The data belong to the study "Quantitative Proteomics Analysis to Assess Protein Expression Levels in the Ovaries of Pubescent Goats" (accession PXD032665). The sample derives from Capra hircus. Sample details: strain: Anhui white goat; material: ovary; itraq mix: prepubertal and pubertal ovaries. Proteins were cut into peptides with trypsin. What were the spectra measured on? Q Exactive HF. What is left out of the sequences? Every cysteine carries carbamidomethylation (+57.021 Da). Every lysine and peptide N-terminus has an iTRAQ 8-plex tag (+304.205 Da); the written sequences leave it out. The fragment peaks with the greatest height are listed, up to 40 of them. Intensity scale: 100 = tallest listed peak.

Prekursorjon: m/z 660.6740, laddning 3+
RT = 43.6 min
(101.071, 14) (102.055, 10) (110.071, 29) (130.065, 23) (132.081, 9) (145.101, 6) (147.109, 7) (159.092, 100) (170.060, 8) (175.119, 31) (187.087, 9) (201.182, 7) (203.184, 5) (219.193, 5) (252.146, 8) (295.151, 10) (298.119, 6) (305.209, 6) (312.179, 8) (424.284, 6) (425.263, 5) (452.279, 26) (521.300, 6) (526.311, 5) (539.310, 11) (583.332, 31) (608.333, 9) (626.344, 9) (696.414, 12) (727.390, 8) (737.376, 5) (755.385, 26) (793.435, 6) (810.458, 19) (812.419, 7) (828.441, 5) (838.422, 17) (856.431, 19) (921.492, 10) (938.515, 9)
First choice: FSSETWQNLGTLHR 99%
PTMs: only the fixed ones; Molecular formula: C81[13C]7H134N25[15N]O26; Intensity explained: 81%; Bonds covered: 13 of 13; From protein: Putative protein-lysine deacylase ABHD14B (ABHD14B, A0A452FQK4); Position in protein: 43-56; Neutral mass: 1979.000 Da; Stretches of unproven order: none
Assignments: 101.071 is imm(Q), 102.055 is imm(E), 110.071 is imm(H), 159.092 is imm(W), 175.119 is y1, 295.151 is y2-NH3, 312.179 is y2, 424.284 is a1, 425.263 is y3, 452.279 is b1, 521.300 is b2-H2O, 526.311 is y4, 539.310 is b2, 583.332 is y5, 608.333 is b3-H2O, 626.344 is b3, 696.414 is y6, 727.390 is a4, 737.376 is b4-H2O, 755.385 is b4, 793.435 is y7-NH3, 810.458 is y7, 828.441 is a5, 838.422 is b5-H2O, 856.431 is b5, 921.492 is y8-NH3, 938.515 is y8